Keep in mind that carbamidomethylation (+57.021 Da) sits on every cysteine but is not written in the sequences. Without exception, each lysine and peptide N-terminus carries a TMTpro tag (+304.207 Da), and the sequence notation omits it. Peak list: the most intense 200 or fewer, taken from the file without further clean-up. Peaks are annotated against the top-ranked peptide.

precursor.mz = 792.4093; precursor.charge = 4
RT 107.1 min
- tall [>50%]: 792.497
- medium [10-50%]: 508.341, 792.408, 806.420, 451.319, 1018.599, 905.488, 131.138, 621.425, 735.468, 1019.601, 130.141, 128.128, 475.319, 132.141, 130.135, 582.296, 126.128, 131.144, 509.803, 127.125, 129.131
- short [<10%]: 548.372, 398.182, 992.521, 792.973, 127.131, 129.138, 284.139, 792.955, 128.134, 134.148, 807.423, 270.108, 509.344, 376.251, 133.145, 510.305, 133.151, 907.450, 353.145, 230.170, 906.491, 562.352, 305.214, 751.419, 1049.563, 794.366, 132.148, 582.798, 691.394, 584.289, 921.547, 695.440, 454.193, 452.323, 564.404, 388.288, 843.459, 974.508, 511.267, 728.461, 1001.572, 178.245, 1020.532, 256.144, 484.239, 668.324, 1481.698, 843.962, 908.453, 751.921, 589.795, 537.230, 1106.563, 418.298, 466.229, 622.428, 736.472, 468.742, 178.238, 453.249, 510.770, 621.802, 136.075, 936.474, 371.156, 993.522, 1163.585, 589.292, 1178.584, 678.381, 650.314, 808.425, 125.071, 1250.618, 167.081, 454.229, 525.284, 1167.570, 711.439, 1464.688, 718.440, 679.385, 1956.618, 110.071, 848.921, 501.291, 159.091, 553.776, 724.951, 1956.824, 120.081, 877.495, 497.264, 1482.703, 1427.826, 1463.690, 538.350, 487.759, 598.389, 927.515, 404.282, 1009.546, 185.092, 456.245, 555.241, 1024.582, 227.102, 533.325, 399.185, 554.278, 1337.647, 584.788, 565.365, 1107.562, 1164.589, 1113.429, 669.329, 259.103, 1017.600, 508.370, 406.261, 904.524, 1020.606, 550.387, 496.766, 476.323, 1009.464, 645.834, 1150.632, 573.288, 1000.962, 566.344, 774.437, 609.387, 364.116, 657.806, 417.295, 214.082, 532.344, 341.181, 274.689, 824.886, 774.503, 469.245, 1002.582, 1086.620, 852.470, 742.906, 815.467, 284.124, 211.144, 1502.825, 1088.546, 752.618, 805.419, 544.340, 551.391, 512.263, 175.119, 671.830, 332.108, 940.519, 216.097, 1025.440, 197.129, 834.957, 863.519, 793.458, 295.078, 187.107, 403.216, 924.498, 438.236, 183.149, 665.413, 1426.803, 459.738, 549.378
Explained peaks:
  451.32 y1 +K
  508.34 y2 +G
  621.43 y3 +L
  735.47 y4 +N
  921.55 y5 +W
  1018.60 y6 +P
  509.80 y6++
  566.34 y7++ +L
  751.42 y11++
  843.46 y13++ +PS
  376.25 b1 +A
  475.32 b2 +V
  562.35 b3 +S
  691.39 b4 +E
  806.42 b5 +D
  905.49 b6 +V
  992.52 b7 +S
  1106.56 b8 +N
  1163.59 b9 +G
  1250.62 b10 +S
  1337.65 b11 +S
  1481.70 b13 +GS
  718.44 y4-NH3
  904.52 y5-NH3
  1001.57 y6-NH3
  501.29 y6-NH3++
  742.91 y11-NH3++
  834.96 y13-NH3++
  544.34 b3-H2O
  974.51 b7-H2O
  1088.55 b8-H2O
  1463.69 b13-H2O
  1464.69 b13-NH3
  877.50 a6
  792.41 precursor++++
  167.08 int SP-H2O
  183.15 int LP-CO
  185.09 int SP
  187.11 int VS
  211.14 int LP
  256.14 int PW-CO
  259.10 int SNG
  270.11 int PGD
  284.14 int PW
  332.11 int SED
  371.16 int PGDT
  398.18 int PWN
  454.19 int PSPGD
  484.24 int PGDTL
  511.27 int LPWN
  555.24 int PSPGDT
  159.09 imm. W
  305.21 whole tag
  126.13 tag reporter
  127.13 tag reporter
  127.13 tag reporter
  128.13 tag reporter
  128.13 tag reporter
  129.13 tag reporter
  129.14 tag reporter
  130.14 tag reporter
  130.14 tag reporter
  131.14 tag reporter
  131.14 tag reporter
  132.14 tag reporter
  132.15 tag reporter
  133.15 tag reporter
  133.15 tag reporter
  134.15 tag reporter
  399.19 int PWN isotope
  452.32 y1 isotope
  476.32 b2 isotope
  509.34 y2 isotope
  510.31 y6++ isotope
  622.43 y3 isotope
  736.47 y4 isotope
  751.92 y11++ isotope
  807.42 b5 isotope
  808.43 b5 2nd isotope
  843.96 y13++ isotope
  906.49 b6 isotope
  993.52 b7 isotope
  1002.58 y6-NH3 isotope
  1019.60 y6 isotope
  1020.61 y6 2nd isotope
  1107.56 b8 isotope
  1164.59 b9 isotope
  1482.70 b13 isotope
Putative peptide: AVSEDVSNGSSGSPSPGDTLPWNLGK
Certainty: very high, 99%
Elemental formula: C124[13C]14H218N32[15N]4O48
Intensity explained: 62%
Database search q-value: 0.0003
Neutral mass: 3165.608 Da
Residues the ladder does not order: G12-S13, P14-S15, P16-T19

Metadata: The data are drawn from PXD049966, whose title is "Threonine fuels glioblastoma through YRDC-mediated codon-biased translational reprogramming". Sample: Homo sapiens. The sample: strain: GSC456; material: glioblastoma stem cells; health: glioblastoma; fraction: 04. Cleaved with trypsin. Acquired on Orbitrap Fusion Lumos with HCD.